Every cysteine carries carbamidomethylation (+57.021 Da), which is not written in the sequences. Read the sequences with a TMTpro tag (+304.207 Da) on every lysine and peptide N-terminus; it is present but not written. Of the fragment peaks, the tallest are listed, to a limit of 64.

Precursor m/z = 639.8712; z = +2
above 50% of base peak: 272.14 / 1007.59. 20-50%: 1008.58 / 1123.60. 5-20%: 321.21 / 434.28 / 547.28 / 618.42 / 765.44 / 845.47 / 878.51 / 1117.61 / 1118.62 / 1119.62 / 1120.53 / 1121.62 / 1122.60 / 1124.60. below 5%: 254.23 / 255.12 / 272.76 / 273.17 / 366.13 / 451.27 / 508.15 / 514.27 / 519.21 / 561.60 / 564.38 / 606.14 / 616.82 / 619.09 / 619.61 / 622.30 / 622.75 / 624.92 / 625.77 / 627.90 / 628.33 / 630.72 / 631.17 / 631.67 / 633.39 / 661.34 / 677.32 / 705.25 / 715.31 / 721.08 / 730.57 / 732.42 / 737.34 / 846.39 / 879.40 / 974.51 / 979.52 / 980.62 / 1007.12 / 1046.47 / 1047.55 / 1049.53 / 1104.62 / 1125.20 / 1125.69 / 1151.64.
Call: EIAFLEPR 99%
Chemical formula: C53[13C]7H96N12[15N]2O16
Theoretical neutral mass: 1277.7304 Da
Precursor error: -2.0 ppm
Matched intensity: 60%
Protein: Poly(A) RNA polymerase GLD2 (TENT2, Q6PIY7)
Organism: Homo sapiens
Observed mass: 1277.728 Da
Order not shown by the fragments: none
Fragment ions: y2 at 272.14, y5 at 661.34, y6 at 732.42, y7 at 845.47, b1 at 434.28, b2 at 547.28, b3 at 618.42, b4 at 765.44, b5 at 878.51, b6 at 1007.59, b7 at 1104.62, y2-H2O at 254.23, y2-NH3 at 255.12, y6-NH3 at 715.31, a6 at 979.52, y7 M+1 at 846.39, b5 M+1 at 879.40, b6 M+1 at 1008.58

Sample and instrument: Biological source: Homo sapiens. Sample details: strain: Ramos; material: cells; extract: streptavidin enrichment of probe-labelled proteins (protein-directed ABPP); method: TMT multiplex, MS3, Orbitrap; multiplexed conditions: DMSO or competitors FWG-1A, FWG-1B, FWG-2A, FWG-2B (50 µM, 3 h) followed by alkyne probes FWG-3A, FWG-3B, FWG-4A, FWG-4B (10 µM, 1 h); fraction: 06. Proteins were subjected to digestion with trypsin. Peptides were fragmented with CID. Fragment m/z values are accurate only to about 0.5.